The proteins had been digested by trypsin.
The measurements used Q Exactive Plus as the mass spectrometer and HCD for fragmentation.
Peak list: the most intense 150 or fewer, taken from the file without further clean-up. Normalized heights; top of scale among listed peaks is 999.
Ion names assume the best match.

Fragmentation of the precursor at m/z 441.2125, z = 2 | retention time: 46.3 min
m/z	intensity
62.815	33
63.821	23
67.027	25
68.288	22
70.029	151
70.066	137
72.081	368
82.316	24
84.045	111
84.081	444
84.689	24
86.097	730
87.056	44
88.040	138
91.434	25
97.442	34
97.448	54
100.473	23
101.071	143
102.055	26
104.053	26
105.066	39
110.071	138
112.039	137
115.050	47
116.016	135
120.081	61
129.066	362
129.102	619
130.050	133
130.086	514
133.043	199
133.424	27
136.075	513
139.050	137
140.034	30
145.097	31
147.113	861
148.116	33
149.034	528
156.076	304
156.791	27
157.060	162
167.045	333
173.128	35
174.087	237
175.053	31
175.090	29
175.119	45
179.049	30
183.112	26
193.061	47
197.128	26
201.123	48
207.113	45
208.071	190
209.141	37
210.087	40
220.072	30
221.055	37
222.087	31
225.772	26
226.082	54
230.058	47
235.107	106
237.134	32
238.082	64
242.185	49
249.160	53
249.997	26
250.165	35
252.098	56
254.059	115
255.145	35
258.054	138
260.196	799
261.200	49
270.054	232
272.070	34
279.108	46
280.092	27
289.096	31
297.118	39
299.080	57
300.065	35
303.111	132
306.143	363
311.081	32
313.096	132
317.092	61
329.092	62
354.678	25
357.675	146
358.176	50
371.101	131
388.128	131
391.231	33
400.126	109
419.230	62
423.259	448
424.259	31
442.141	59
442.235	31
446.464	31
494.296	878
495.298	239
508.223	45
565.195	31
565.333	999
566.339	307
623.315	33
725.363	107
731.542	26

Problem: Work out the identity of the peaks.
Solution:
m/z 84.081: imm K-NH3
m/z 86.097: imm L/I
m/z 87.056: imm N
m/z 129.066: a1
m/z 129.102: y1-H2O
m/z 130.086: y1-NH3
m/z 133.043: imm C(cam)
m/z 136.075: imm Y
m/z 147.113: y1
m/z 148.116: y1 13C
m/z 157.060: b1
m/z 207.113: AY-CO internal
m/z 235.107: AY internal
m/z 242.185: y2-H2O
m/z 260.196: y2
m/z 261.200: y2 13C
m/z 289.096: a2
m/z 299.080: b2-H2O
m/z 300.065: b2-NH3
m/z 303.111: C(+57.02)AA internal
m/z 306.143: AAY internal
m/z 317.092: b2
m/z 371.101: b3-NH3
m/z 388.128: b3
m/z 419.230: AAYL internal
m/z 423.259: y3
m/z 424.259: y3 13C
m/z 494.296: y4
m/z 495.298: y4 13C
m/z 565.333: y5
m/z 566.339: y5 13C
m/z 725.363: y6

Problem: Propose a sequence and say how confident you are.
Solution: (+42.01)-NC(+57.02)AAYLK
Match probability: 90%

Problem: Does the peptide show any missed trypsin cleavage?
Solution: No missed cleavages.

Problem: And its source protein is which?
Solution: Myosin-10 (Myh10, Q61879), residues 822 to 828 (other genes whose proteins hold it: 2).

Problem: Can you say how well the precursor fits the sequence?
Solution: The computed m/z is 441.2129; the error is therefore -1.0 ppm.

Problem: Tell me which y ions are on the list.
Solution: y1, y2, y3, y4, y5 and y6.